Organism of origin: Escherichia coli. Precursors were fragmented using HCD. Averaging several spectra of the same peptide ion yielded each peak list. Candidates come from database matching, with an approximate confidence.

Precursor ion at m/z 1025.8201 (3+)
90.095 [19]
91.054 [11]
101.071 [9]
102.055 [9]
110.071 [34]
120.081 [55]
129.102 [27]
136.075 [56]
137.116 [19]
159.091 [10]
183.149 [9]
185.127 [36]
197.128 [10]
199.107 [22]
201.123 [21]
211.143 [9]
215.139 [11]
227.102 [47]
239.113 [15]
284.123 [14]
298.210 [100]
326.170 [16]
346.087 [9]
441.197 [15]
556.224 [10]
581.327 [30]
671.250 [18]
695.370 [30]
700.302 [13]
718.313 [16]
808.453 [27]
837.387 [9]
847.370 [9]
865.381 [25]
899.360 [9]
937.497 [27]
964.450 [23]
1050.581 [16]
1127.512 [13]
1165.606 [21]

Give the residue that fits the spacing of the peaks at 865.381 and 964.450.
Gap 99.069: valine (V), residue mass 99.068.

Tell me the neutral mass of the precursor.
3074.438 Da, calculated as (m/z − 1.00728) × 3.

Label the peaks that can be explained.
y2+ = 298.210, Y immonium = 136.075, F immonium = 120.081, int. PE = 227.102, y1+ = 185.127, H immonium = 110.071, y6+ = 695.370, y5+ = 581.327, y8+ = 937.497, y7+ = 808.453, b8+ = 865.381, b9+ = 964.450, int. PE-CO = 199.107, y10+ = 1165.606, int. PEVDDD = 671.250, b7+ = 718.313, int. PEV = 326.170, y9+ = 1050.581, b2+ = 239.113, int. PEVD = 441.197, int. PAD = 284.123, b7-H2O+ = 700.302, b10+ = 1127.512, int. PEVDD = 556.224, b8-H2O+ = 847.370, a8+ = 837.387, int. DDD = 346.087, E immonium = 102.055

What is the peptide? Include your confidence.
HTSFSSAFVYPEVDDDIDIEINPADLR[Label:13C(6)15N(4)], probability 99%

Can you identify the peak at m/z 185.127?
You are looking at y1+ at m/z 185.127, which corresponds to the last residue (R), charge 1+.

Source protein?
Peptide chain release factor RF2 (prfB, P07012), residues 214 to 240.

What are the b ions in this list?
b2, b7, b8, b9 and b10.

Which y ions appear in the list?
y1, y2, y5, y6, y7, y8, y9 and y10.